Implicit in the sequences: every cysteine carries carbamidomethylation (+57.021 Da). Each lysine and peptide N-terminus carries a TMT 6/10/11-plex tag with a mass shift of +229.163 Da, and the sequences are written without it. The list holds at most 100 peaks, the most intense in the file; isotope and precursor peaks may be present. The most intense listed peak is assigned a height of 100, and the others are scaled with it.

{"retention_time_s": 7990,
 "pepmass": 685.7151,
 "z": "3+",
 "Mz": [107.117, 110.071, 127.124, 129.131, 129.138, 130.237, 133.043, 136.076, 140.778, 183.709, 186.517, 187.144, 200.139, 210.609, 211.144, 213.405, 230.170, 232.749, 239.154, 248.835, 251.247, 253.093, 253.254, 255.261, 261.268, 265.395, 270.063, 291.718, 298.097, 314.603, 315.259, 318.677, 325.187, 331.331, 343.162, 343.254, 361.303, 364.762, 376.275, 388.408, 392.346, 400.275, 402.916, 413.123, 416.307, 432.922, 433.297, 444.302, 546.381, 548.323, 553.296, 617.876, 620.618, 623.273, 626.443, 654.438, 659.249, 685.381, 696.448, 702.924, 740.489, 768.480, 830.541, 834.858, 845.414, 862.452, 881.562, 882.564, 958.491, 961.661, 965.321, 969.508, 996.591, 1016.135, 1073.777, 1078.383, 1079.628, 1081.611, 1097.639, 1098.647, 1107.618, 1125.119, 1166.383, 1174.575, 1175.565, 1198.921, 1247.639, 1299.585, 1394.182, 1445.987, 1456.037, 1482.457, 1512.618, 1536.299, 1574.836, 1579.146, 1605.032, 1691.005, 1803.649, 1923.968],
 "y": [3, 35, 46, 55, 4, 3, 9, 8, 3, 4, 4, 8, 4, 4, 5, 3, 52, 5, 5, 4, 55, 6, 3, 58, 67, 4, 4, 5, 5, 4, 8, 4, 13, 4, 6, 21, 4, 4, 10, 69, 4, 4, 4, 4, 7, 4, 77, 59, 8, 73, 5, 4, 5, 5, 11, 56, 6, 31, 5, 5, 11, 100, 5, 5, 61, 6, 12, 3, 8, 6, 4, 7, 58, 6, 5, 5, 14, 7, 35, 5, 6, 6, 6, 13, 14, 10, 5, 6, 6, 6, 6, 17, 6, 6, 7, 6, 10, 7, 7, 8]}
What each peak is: 376.275 y1 +K | 433.297 y2 +G | 548.323 y3 +D | 845.414 y5 +CH | 958.491 y6 +I | 1174.575 y8 +DT | 343.254 b1 +L | 444.302 b2 +T | 654.438 b4 +PL | 768.480 b5 +N | 881.562 b6 +I | 996.591 b7 +D | 1097.639 b8 +T | 1079.628 b8-H2O | 315.259 a1 | 416.307 a2 | 626.443 a4 | 740.489 a5 | 211.144 internal PL | 253.093 internal HD | 298.097 internal CH | 325.187 internal PLN | 343.162 internal NID | 413.123 internal CHD | 553.296 internal PLNID | 110.071 imm. H | 133.043 imm. C(cam) | 230.170 cleaved tag | 127.124 reporter | 129.131 reporter | 129.138 reporter | 882.564 b6 M+1 | 1098.647 b8 M+1
ID: LTPLNIDTICHDGK
Certainty: 99%
Close rivals: none close
Monoisotopic mass: 2054.1236 Da | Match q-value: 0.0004 | Measured neutral mass: 2054.123 Da | Order taken from the database: P3-L4, C10-H11

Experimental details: Taxonomy: Mytilus galloprovincialis. The sample: run type: fraction series; material: gills; mixed conditions: control, solvent control (acetone) and TDCPP 10 µg/L at 7 and 28 days; extract: high pH reversed-phase peptide fraction; fraction: fraction 5. Cleavage enzyme: trypsin. The instrument in this experiment was LTQ Orbitrap Elite.